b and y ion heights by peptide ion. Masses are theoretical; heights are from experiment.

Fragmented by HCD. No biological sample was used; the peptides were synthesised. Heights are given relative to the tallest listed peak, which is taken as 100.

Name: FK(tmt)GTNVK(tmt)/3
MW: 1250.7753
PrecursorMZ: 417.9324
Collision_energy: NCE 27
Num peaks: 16
238.176 2 y2++
253.170 6 b2++
281.681 3 b3++
295.197 4 y3++
332.205 6 b4++
376.276 100 y1
389.226 5 b5++
438.761 5 b6++
475.344 38 y2
505.334 29 b2
552.861 10 y6++
562.355 10 b3
589.387 38 y3
663.403 10 b4
747.456 2 y5
777.446 4 b5

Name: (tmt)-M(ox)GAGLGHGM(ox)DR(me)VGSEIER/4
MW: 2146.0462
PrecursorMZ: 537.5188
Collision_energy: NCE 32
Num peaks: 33
175.119 26 y1
304.162 2 y2
377.206 2 b1
395.209 3 y7++
417.246 7 y3
434.227 11 b2
435.229 19 b7++
453.555 2 b11+++
463.739 7 b8++
472.561 82 y12+++
480.267 18 y8++
491.569 42 y13+++
505.264 23 b3
529.263 12 y14+++
548.270 8 y15+++
562.286 70 b4
577.610 9 b15+++
590.957 6 y17+++
594.771 4 b10++
611.298 6 y10++
615.305 5 b16+++
633.320 3 y5
639.809 100 y11++
658.319 7 b17+++
675.370 19 b5
690.342 7 y6
708.338 27 y12++
732.391 41 b6
736.849 43 y13++
789.410 4 y7
821.902 3 y15++
865.911 3 b15++
885.931 3 y17++

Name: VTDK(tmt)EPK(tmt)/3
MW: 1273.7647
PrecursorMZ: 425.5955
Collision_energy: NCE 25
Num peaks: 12
201.123 16 b2
237.168 24 y2++
316.150 2 b3
337.208 15 b4++
376.276 11 y1
401.729 11 b5++
473.328 100 y2
480.318 11 y4++
537.832 44 y5++
588.355 26 y6++
673.408 3 b4
802.451 9 b5

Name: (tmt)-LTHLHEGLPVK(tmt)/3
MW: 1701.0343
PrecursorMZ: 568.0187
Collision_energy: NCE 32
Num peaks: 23
286.702 8 y3++
291.184 4 b3++
343.254 2 b1
347.726 2 b4++
376.276 24 y1
416.256 20 b5++
444.302 4 b2
475.344 7 y2
480.777 28 b6++
504.806 9 y7++
509.288 69 b7++
565.830 27 b8++
572.397 100 y3
581.361 22 b3
614.356 2 b9++
685.481 6 y4
694.445 30 b4
742.502 21 y5
831.504 2 b5
871.545 14 y6
1008.604 2 y7
1017.568 1 b7
1130.652 2 b8

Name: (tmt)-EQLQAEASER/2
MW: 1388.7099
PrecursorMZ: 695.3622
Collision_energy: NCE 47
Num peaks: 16
175.119 100 y1
304.162 9 y2
359.213 57 b1
391.194 7 y3
462.231 27 y4
487.271 62 b2
591.273 3 y5
600.355 25 b3
662.310 5 y6
728.414 21 b4
790.369 3 y7
799.451 9 b5
903.453 3 y8
928.494 6 b6
999.531 1 b7
1031.512 4 y9